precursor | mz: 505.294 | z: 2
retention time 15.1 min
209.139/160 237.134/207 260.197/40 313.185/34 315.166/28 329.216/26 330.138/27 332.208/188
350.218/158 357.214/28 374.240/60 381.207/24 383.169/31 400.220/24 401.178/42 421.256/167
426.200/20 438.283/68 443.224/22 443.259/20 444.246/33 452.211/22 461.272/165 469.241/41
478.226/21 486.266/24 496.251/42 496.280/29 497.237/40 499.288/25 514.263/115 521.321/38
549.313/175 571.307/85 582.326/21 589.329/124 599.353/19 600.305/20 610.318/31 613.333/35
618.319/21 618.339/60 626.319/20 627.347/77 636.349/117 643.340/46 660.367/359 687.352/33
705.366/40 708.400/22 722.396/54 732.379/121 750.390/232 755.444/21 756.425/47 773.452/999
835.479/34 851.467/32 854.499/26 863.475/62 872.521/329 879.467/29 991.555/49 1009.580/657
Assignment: HVIAQSNIK [99%]
Modifications: none
Theoretical neutral mass: 1008.5716 Da
Bond coverage: 8 of 8
Organism: Caulobacter vibrioides
Measured neutral mass: 1008.573 Da
Stretches of unproven order: none
Labelled peaks:
mz,ion
260.20,y2
374.24,y3
461.27,y4
589.33,y5
660.37,y6
773.45,y7
872.52,y8
237.13,b2
350.22,b3
421.26,b4
549.31,b5
636.35,b6
750.39,b7
863.48,b8
357.21,y3-17
443.26,y4-18
444.25,y4-17
643.34,y6-17
755.44,y7-18
756.43,y7-17
332.21,b3-18
618.34,b6-18
732.38,b7-18
209.14,a2
521.32,a5
722.40,a7
835.48,a8
1009.58,precursor
313.19,internal-IAQ
315.17,internal-SNI
330.14,internal-QSN
400.22,internal-IAQS
401.18,internal-AQSN
443.22,internal-QSNI

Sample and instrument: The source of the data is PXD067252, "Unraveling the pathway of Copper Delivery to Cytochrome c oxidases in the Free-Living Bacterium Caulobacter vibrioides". Origin (species): Caulobacter vibrioides NA1000. Sample details: strain: NA1000; material: whole cells. The proteins were cleaved with trypsin. Note that the instrument was timsTOF Pro.